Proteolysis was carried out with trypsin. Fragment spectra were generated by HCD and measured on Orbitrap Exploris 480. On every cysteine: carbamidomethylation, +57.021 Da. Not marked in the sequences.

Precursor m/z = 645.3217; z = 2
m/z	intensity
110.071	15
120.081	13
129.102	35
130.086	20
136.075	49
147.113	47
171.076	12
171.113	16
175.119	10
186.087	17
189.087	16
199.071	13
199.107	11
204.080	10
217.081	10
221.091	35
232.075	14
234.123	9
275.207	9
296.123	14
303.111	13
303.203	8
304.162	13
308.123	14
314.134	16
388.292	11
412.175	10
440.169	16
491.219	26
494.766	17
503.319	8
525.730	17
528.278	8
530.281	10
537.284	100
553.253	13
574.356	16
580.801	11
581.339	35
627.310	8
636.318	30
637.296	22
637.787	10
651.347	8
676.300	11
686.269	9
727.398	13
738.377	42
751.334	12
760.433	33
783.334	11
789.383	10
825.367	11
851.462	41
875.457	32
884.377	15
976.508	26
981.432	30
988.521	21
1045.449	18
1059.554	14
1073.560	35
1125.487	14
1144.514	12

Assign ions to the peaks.
129.102 y1-18
130.086 y1-17
147.113 y1
189.087 a2
199.071 b2-18
217.081 b2
275.207 y2
296.123 b3-18
314.134 b3
388.292 y3
503.319 y4
528.278 y9-18(2+)
537.284 y9(2+)
574.356 y5
580.801 y10(2+)
636.318 precursor-18(2+)
760.433 y6
875.457 y7
976.508 y8
1073.560 y9

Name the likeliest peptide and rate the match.
ESPTDWADLKK [very strong]
Probably mixed in: YGSPTNDMFEK (2+), giving b2 221.091, b3 308.123, y6 783.334, y7 884.377, y8 981.432, y10 1125.487